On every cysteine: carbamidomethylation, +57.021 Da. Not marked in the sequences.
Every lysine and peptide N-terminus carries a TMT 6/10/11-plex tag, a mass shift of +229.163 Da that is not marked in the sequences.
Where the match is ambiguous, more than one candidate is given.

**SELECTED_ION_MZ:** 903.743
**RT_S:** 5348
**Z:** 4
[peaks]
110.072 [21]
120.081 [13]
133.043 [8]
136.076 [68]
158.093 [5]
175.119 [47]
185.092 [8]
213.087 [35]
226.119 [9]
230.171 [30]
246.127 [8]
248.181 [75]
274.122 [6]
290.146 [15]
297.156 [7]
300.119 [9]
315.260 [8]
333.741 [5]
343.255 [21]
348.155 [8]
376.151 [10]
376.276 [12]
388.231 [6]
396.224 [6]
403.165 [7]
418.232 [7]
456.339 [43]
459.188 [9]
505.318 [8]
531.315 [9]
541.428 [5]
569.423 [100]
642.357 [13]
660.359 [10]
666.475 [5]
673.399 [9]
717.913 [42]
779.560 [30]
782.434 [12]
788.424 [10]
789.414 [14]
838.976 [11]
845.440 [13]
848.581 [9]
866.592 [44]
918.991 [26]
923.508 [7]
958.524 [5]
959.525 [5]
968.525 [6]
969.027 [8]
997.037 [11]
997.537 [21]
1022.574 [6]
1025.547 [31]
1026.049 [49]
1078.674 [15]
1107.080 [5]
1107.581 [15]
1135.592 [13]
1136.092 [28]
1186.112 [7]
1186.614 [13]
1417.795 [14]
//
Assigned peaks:
- 175.119: y1 +R
- 642.357: y5
- 717.913: y13++
- 782.434: y14++ +E
- 838.976: y15++ +L
- 918.991: y16++ +C
- 968.525: y17++ +V
- 997.037: y18++ +G
- 1025.547: y19++ +G
- 1107.080: y20++ +Y
- 1135.592: y21++ +G
- 1186.112: y22++ +T
- 845.440: y23+++ +Y
- 343.255: b1 +I
- 456.339: b2 +L
- 569.423: b3 +L
- 666.475: b4 +P
- 779.560: b5 +L
- 866.592: b6 +S
- 1078.674: b8 +PD
- 158.093: y1-NH3
- 923.508: y8-NH3
- 1022.574: y9-NH3
- 1417.795: y13-NH3
- 959.525: y17-H2O++
- 848.581: b6-H2O
- 315.260: a1
- 541.428: a3
- 185.092: int SP
- 213.087: int PD
- 226.119: int PQ
- 246.127: int CL-CO
- 274.122: int CL
- 297.156: int PQA
- 300.119: int SPD
- 376.151: int PDY
- 396.224: int PQAV
- 403.165: int CLE
- 133.043: imm C(cam)
- 136.076: imm Y
- 230.171: tag ion
- 969.027: y17++ M+1
- 997.537: y18++ M+1
- 1026.049: y19++ M+1
- 1136.092: y21++ M+1
- 1186.614: y22++ M+1
Possible identities: {"ILLPLSPDYTGYGGVCLEPQAVVAARPQIER": 0.99}
Molecular formula: C160[13C]4H264N41[15N]O47S; Theoretical neutral mass: 3610.9384 Da; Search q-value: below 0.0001; Taxon: Synechococcus elongatus; Precursor neutral mass: 3610.943 Da

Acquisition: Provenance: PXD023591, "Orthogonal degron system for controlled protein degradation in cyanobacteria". Organism of origin: Synechococcus elongatus PCC 7942 = FACHB-805. Sample conditions: strain: PCC 7942; method: TMT labelling, nanoLC-MS/MS Q Exactive HF-X, HCD DDA; mixed conditions: uninduced, 2 h induced, 4 h induced degron system (3 replicates each). Digest: trypsin.